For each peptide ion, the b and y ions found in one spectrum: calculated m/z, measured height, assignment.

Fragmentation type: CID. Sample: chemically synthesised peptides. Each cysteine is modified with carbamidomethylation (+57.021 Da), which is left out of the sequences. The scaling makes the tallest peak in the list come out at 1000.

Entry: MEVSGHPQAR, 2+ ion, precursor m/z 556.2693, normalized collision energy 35
```text
- mz=175.119 int=50 y1
- mz=246.156 int=50 y2
- mz=261.090 int=340 b2
- mz=304.667 int=60 y5++
- mz=333.178 int=40 y6++
- mz=360.159 int=80 b3
- mz=369.666 int=30 b7++
- mz=374.215 int=40 y3
- mz=376.694 int=160 y7++
- mz=426.228 int=800 y8++
- mz=433.695 int=30 b8++
- mz=447.191 int=120 b4
- mz=469.213 int=40 b9++
- mz=471.267 int=1000 y4
- mz=490.749 int=160 y9++
- mz=504.212 int=110 b5
- mz=608.326 int=200 y5
- mz=641.271 int=530 b6
- mz=665.348 int=310 y6
- mz=738.324 int=40 b7
- mz=752.380 int=520 y7
- mz=851.448 int=320 y8
- mz=866.383 int=50 b8
- mz=937.420 int=60 b9
- mz=980.491 int=40 y9
```

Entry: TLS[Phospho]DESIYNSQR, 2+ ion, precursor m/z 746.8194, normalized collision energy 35
```text
- mz=215.139 int=20 b2
- mz=303.178 int=40 y2
- mz=382.137 int=20 b3
- mz=390.210 int=170 y3
- mz=497.164 int=40 b4
- mz=498.741 int=70 y8++
- mz=504.252 int=380 y4
- mz=556.254 int=10 y9++
- mz=626.207 int=70 b5
- mz=639.754 int=50 y10++
- mz=667.316 int=1000 y5
- mz=696.296 int=20 y11++
- mz=713.239 int=70 b6
- mz=780.400 int=180 y6
- mz=826.323 int=50 b7
- mz=867.432 int=330 y7
- mz=989.386 int=30 b8
- mz=996.474 int=90 y8
- mz=1103.429 int=30 b9
- mz=1111.501 int=50 y9
- mz=1278.500 int=130 y10
```

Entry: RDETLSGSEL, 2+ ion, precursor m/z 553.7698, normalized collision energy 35
```text
- mz=261.145 int=108 y2
- mz=348.177 int=31 y3
- mz=351.674 int=31 b6++
- mz=380.185 int=46 b7++
- mz=401.178 int=77 b3
- mz=405.198 int=185 y4
- mz=423.701 int=123 b8++
- mz=488.223 int=1000 b9++
- mz=492.230 int=477 y5
- mz=502.226 int=92 b4
- mz=605.314 int=46 y6
- mz=615.310 int=554 b5
- mz=702.342 int=308 b6
- mz=706.362 int=31 y7
- mz=759.363 int=200 b7
- mz=846.395 int=323 b8
- mz=975.438 int=446 b9
```

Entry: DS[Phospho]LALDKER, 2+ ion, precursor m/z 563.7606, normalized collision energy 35
```text
- mz=175.119 int=70 y1
- mz=283.033 int=20 b2
- mz=304.162 int=40 y2
- mz=366.206 int=20 y6++
- mz=396.117 int=30 b3
- mz=422.748 int=450 y7++
- mz=432.257 int=300 y3
- mz=467.154 int=50 b4
- mz=476.705 int=20 b8++
- mz=506.247 int=1000 y8++
- mz=547.283 int=270 y4
- mz=580.238 int=10 b5
- mz=660.367 int=170 y5
- mz=695.265 int=70 b6
- mz=731.405 int=180 y6
- mz=844.489 int=30 y7
- mz=952.402 int=30 b8
```

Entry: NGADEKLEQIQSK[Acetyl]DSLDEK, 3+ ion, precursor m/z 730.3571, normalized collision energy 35
```text
- mz=243.109 int=140 b3
- mz=276.155 int=180 y2
- mz=296.153 int=30 y5++
- mz=353.666 int=140 y6++
- mz=358.136 int=80 b4
- mz=364.682 int=50 b7++
- mz=391.182 int=400 y3
- mz=429.204 int=100 b8++
- mz=438.719 int=110 y7++
- mz=482.235 int=190 y8++
- mz=487.178 int=240 b5
- mz=493.233 int=350 b9++
- mz=504.266 int=110 y4
- mz=546.264 int=500 y9++
- mz=549.775 int=530 b10++
- mz=591.298 int=280 y5
- mz=602.806 int=350 y10++
- mz=613.804 int=710 b11++
- mz=615.273 int=300 b6
- mz=657.320 int=690 b12++
- mz=666.836 int=490 y11++
- mz=706.325 int=770 y6
- mz=742.373 int=180 b13++
- mz=787.899 int=50 y13++
- mz=799.886 int=200 b14++
- mz=843.402 int=130 b15++
- mz=851.947 int=110 y14++
- mz=857.400 int=270 b8
- mz=876.431 int=420 y7
- mz=899.945 int=220 b16++
- mz=916.468 int=180 y15++
- mz=957.458 int=180 b17++
- mz=963.463 int=1000 y8
- mz=973.981 int=350 y16++
- mz=985.458 int=490 b9
- mz=1009.500 int=340 y17++
- mz=1021.979 int=610 b18++
- mz=1038.011 int=110 y18++
- mz=1091.521 int=440 y9
- mz=1098.543 int=280 b10
- mz=1204.606 int=210 y10
- mz=1226.601 int=170 b11
- mz=1313.633 int=50 b12
- mz=1332.664 int=40 y11
```

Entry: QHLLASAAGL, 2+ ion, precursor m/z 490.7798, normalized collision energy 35
```text
- mz=189.123 int=390 y2
- mz=260.160 int=200 y3
- mz=266.125 int=20 b2
- mz=325.685 int=20 b6++
- mz=331.198 int=170 y4
- mz=361.203 int=140 b7++
- mz=379.209 int=70 b3
- mz=396.722 int=320 b8++
- mz=418.230 int=320 y5
- mz=425.233 int=740 b9++
- mz=426.751 int=60 y9++
- mz=563.330 int=290 b5
- mz=602.351 int=60 y7
- mz=650.362 int=290 b6
- mz=715.435 int=10 y8
- mz=721.399 int=360 b7
- mz=792.436 int=1000 b8
- mz=849.458 int=450 b9
- mz=852.494 int=10 y9
```

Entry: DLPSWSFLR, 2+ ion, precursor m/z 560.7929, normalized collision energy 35
```text
- mz=229.118 int=30 b2
- mz=435.271 int=10 y3
- mz=446.737 int=1000 y7++
- mz=522.303 int=40 y4
- mz=708.383 int=10 y5
- mz=795.415 int=10 y6
- mz=892.468 int=160 y7
```

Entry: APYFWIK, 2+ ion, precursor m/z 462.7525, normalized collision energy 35
```text
- mz=169.097 int=40 b2
- mz=332.160 int=20 b3
- mz=378.708 int=120 y5++
- mz=427.234 int=1000 y6++
- mz=446.276 int=40 y3
- mz=593.345 int=100 y4
- mz=756.408 int=280 y5
- mz=778.392 int=30 b6
- mz=853.461 int=40 y6
```

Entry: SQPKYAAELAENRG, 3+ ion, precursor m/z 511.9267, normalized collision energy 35
```text
- mz=216.098 int=244 b2
- mz=273.635 int=64 y5++
- mz=330.177 int=154 y6++
- mz=338.177 int=13 b6++
- mz=346.183 int=154 y3
- mz=373.695 int=26 b7++
- mz=394.698 int=64 y7++
- mz=430.217 int=38 y8++
- mz=438.217 int=154 b8++
- mz=441.246 int=51 b4
- mz=465.736 int=26 y9++
- mz=475.226 int=539 y4
- mz=494.759 int=603 b9++
- mz=530.277 int=564 b10++
- mz=546.263 int=539 y5
- mz=547.267 int=154 y10++
- mz=594.798 int=103 b11++
- mz=604.309 int=38 b5
- mz=611.315 int=26 y11++
- mz=651.820 int=115 b12++
- mz=659.347 int=1000 y6
- mz=675.346 int=38 b6
- mz=729.870 int=51 b13++
- mz=746.383 int=51 b7
- mz=788.390 int=13 y7
- mz=875.426 int=167 b8
- mz=988.510 int=26 b9
```

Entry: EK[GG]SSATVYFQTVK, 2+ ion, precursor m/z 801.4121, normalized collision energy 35
```text
- mz=246.181 int=10 y2
- mz=347.229 int=100 y3
- mz=359.672 int=10 b6++
- mz=372.188 int=150 b2
- mz=409.206 int=30 b7++
- mz=442.747 int=30 y7++
- mz=459.220 int=70 b3
- mz=475.287 int=120 y4
- mz=490.738 int=10 b8++
- mz=493.271 int=30 y8++
- mz=528.790 int=20 y9++
- mz=546.252 int=20 b4
- mz=564.272 int=70 b9++
- mz=572.306 int=20 y10++
- mz=615.822 int=20 y11++
- mz=617.289 int=60 b5
- mz=622.356 int=370 y5
- mz=628.301 int=20 b10++
- mz=678.825 int=30 b11++
- mz=718.337 int=60 b6
- mz=728.359 int=40 b12++
- mz=736.891 int=180 y12++
- mz=785.419 int=1000 y6
- mz=817.405 int=100 b7
- mz=884.488 int=300 y7
- mz=980.468 int=70 b8
- mz=985.535 int=550 y8
- mz=1056.572 int=200 y9
- mz=1127.537 int=40 b9
- mz=1143.604 int=290 y10
- mz=1230.636 int=650 y11
- mz=1255.595 int=30 b10
- mz=1455.711 int=20 b12
```

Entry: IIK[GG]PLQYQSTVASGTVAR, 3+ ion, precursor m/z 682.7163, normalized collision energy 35
```text
- mz=227.175 int=40 b2
- mz=235.160 int=10 b3++
- mz=246.156 int=20 y2
- mz=252.150 int=10 y5++
- mz=340.229 int=20 b5++
- mz=345.224 int=30 y3
- mz=404.258 int=20 b6++
- mz=431.243 int=50 y9++
- mz=446.272 int=100 y4
- mz=469.313 int=330 b3
- mz=474.759 int=20 y10++
- mz=485.790 int=100 b7++
- mz=503.294 int=410 y5
- mz=538.788 int=40 y11++
- mz=549.819 int=150 b8++
- mz=566.366 int=40 b4
- mz=590.326 int=510 y6
- mz=593.335 int=110 b9++
- mz=620.320 int=170 y12++
- mz=643.859 int=260 b10++
- mz=661.363 int=1000 y7
- mz=693.393 int=170 b11++
- mz=728.912 int=300 b12++
- mz=740.891 int=20 y14++
- mz=760.431 int=200 y8
- mz=772.428 int=340 b13++
- mz=789.418 int=500 y15++
- mz=800.938 int=90 b14++
- mz=807.509 int=120 b6
- mz=851.462 int=40 b15++
- mz=861.479 int=80 y9
- mz=900.996 int=150 b16++
- mz=910.487 int=210 y16++
- mz=936.515 int=30 b17++
- mz=948.511 int=160 y10
- mz=967.029 int=40 y17++
- mz=970.572 int=30 b7
- mz=1076.569 int=20 y11
- mz=1098.631 int=20 b8
- mz=1239.633 int=20 y12
```

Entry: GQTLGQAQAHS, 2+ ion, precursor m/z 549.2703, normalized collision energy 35
```text
- mz=186.087 int=111 b2
- mz=243.109 int=56 y2
- mz=287.135 int=222 b3
- mz=314.146 int=111 y3
- mz=400.219 int=167 b4
- mz=442.204 int=250 y4
- mz=457.241 int=500 b5
- mz=496.749 int=333 b10++
- mz=513.242 int=417 y5
- mz=520.760 int=111 y10++
- mz=585.299 int=111 b6
- mz=641.300 int=139 y6
- mz=656.336 int=111 b7
- mz=698.322 int=1000 y7
- mz=784.395 int=111 b8
- mz=811.406 int=417 y8
- mz=855.432 int=83 b9
- mz=912.453 int=556 y9
```

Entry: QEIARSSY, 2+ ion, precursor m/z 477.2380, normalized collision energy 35
```text
- mz=182.081 int=689 y1
- mz=258.108 int=161 b2
- mz=269.113 int=207 y2
- mz=343.185 int=11 b6++
- mz=348.687 int=402 y6++
- mz=356.145 int=218 y3
- mz=371.193 int=103 b3
- mz=386.701 int=230 b7++
- mz=413.209 int=34 y7++
- mz=442.230 int=69 b4
- mz=512.246 int=759 y4
- mz=583.283 int=1000 y5
- mz=598.331 int=23 b5
- mz=685.363 int=46 b6
- mz=696.367 int=471 y6
- mz=772.395 int=57 b7
- mz=825.410 int=46 y7
```